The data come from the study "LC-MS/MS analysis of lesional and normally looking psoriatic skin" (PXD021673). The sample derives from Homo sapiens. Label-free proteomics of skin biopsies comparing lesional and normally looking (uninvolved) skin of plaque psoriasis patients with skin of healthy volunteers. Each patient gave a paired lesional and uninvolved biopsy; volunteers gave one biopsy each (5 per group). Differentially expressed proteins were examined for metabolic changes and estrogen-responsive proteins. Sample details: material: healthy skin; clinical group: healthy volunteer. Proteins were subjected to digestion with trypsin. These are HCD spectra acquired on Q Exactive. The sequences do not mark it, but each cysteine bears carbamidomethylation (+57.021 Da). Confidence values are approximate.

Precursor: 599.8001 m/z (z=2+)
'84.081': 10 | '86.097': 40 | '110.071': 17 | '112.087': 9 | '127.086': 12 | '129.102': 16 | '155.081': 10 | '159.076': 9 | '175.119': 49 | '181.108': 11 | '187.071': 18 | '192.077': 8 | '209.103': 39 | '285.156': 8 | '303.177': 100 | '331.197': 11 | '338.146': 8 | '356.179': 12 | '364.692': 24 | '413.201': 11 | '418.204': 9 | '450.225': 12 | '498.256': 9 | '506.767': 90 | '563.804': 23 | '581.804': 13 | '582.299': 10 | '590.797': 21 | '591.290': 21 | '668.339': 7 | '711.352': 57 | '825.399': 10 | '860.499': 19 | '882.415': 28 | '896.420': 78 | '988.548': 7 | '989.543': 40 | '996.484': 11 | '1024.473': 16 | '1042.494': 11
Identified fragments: 175.12: y1+ +R, 303.18: y3+ +GA, 418.20: y4+ +D, 364.69: y7++ +PGR, 450.23: y9++ +GN, 506.77: y10++ +I, 187.07: b2+ +GE, 896.42: b9+, 1024.47: b11+ +GA, 711.35: y7-NH3+, 356.18: y7-NH3++, 825.40: y8-NH3+, 413.20: y8-NH3++, 882.42: y9-NH3+, 498.26: y10-NH3++, 159.08: a2+, 996.48: a11+, 590.80: prec-H2O++, 591.29: prec-NH3++, 127.09: internal-PG-CO, 155.08: internal-PG, 285.16: internal-IGN, 86.10: imm(L/I), 112.09: imm(R-NH3)
Assignment: GEIGNPGRDGAR, 99%
Mods: none
Theoretical neutral mass: 1197.5850 Da
Precursor error: +0.5 ppm
Bonds covered: 6 of 11
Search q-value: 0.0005
Protein's organism: Homo sapiens
Neutral mass: 1197.586 Da
Residues whose order the peaks leave open: G1-E2, G4-N5, P6-R8, G10-A11